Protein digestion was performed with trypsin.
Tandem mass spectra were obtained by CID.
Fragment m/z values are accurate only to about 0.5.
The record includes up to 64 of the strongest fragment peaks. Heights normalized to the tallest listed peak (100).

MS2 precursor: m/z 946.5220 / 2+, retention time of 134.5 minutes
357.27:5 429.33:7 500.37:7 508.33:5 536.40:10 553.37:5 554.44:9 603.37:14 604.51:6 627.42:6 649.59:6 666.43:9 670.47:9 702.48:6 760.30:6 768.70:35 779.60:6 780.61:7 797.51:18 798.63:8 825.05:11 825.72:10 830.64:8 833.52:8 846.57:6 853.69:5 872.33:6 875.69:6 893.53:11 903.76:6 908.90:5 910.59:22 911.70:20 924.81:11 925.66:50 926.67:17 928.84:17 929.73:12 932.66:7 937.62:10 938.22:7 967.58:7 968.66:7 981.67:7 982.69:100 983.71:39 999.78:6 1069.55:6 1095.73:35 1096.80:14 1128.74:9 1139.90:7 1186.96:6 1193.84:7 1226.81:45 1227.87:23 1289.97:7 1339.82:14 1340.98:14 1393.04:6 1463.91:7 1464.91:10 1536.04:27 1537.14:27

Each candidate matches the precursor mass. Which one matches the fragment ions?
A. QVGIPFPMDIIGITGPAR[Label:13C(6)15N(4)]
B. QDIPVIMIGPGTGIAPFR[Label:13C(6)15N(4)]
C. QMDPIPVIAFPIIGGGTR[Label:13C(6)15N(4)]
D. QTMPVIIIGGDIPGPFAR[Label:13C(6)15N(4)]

Answer: B
In terms of matched b and y ions, the counts are 0 for A, 19 for B, 1 for C and 3 for D.

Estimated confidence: 99%
Peak labels:
ion	m/z
b3+	357.27
y3+	429.33
y4+	500.37
b5-NH3+	536.40
b5+	553.37
b6-NH3+	649.59
b6+	666.43
y6+	670.47
y15++	768.70
b7-H2O+	779.60
b7-NH3+	780.61
b7+	797.51
b7+ isotope	798.63
y16++	825.05
b8-NH3+	893.53
b8+	910.59
y9+	925.66
y9+ isotope	926.67
precursor-H2O++	937.62
b9+	967.58
y10+	982.69
y10+ isotope	983.71
y11+	1095.73
y11+ isotope	1096.80
y12+	1226.81
y12+ isotope	1227.87
y13+	1339.82
y13+ isotope	1340.98
b15+	1463.91
y15+	1536.04
y15+ isotope	1537.14